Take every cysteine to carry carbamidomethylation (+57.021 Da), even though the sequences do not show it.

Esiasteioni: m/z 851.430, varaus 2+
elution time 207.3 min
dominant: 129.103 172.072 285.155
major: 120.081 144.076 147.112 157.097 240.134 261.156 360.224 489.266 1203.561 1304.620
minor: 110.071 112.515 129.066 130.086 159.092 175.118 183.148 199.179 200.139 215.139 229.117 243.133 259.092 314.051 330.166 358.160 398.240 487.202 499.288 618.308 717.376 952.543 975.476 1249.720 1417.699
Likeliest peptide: [Carbamyl]-QLLTDLEEVEEVNK
How sure: 90%
Modified residues: carbamylation on the N-terminus | Chemical formula: C72H120N18O29 | Theoretical neutral mass: 1700.8469 Da | Matched intensity: 79% | Bond coverage: 10 of 13 | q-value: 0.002 | Measured neutral mass: 1700.845 Da | Order taken from the database: D5-E8
Annotated peaks: 147.112 y1+ +K; 261.156 y2+ +N; 360.224 y3+ +V; 489.266 y4+ +E; 618.308 y5+ +E; 717.376 y6+ +V; 1203.561 y10+; 1304.620 y11+ +T; 1417.699 y12+ +L; 172.072 b1+ +[Carbamyl]-Q; 285.155 b2+ +L; 398.240 b3+ +L; 499.288 b4+ +T; 129.103 y1-H2O+; 130.086 y1-NH3+; 144.076 a1+; 215.139 internal-LT; 229.117 internal-DL; 243.133 internal-LE; 259.092 internal-EE; 330.166 internal-LTD; 358.160 internal-DLE; 487.202 internal-DLEE

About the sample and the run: The protease here was trypsin. Run on Q Exactive.